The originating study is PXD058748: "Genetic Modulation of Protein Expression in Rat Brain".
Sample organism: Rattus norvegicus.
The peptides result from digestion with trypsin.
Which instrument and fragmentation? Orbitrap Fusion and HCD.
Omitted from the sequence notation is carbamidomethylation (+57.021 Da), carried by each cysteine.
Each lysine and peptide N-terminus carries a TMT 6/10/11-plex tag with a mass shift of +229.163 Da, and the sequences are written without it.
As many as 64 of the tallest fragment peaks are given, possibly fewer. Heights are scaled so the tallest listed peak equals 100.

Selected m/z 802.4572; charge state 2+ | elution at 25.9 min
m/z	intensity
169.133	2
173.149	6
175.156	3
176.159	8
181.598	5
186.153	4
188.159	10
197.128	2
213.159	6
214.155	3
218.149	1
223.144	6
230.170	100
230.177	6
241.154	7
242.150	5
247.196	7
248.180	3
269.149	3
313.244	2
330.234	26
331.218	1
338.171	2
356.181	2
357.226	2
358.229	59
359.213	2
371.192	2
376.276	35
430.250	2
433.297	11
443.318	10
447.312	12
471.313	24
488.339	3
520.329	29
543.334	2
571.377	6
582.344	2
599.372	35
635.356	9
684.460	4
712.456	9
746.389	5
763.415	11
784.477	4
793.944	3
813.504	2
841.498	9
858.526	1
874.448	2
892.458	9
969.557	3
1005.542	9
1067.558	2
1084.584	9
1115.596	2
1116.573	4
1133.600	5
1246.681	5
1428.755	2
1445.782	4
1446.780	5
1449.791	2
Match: QIQLEQDSGK (0.99)
Molecular formula: C63[13C]8H120N16[15N]2O23
Theoretical neutral mass: 1602.8983 Da
Error: +1.0 ppm
Share of listed intensity explained: 78%
Bonds covered: 9 of 9
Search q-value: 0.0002
Organism: Rattus norvegicus
Stretches of unproven order: none
Annotation:
m/z 214.155: int IQ-CO
m/z 230.170: whole tag
m/z 242.150: int IQ
m/z 330.234: a1
m/z 358.229: b1
m/z 371.192: int QLE
m/z 376.276: y1
m/z 433.297: y2
m/z 443.318: a2
m/z 471.313: b2
m/z 520.329: y3
m/z 571.377: a3
m/z 582.344: b3-NH3
m/z 599.372: b3
m/z 635.356: y4
m/z 684.460: a4
m/z 712.456: b4
m/z 746.389: y5-NH3
m/z 763.415: y5
m/z 793.944: prec-NH3 2+
m/z 813.504: a5
m/z 841.498: b5
m/z 874.448: y6-H2O
m/z 892.458: y6
m/z 969.557: b6
m/z 1005.542: y7
m/z 1067.558: b7-NH3
m/z 1084.584: b7
m/z 1115.596: y8-H2O
m/z 1116.573: y8-NH3
m/z 1133.600: y8
m/z 1246.681: y9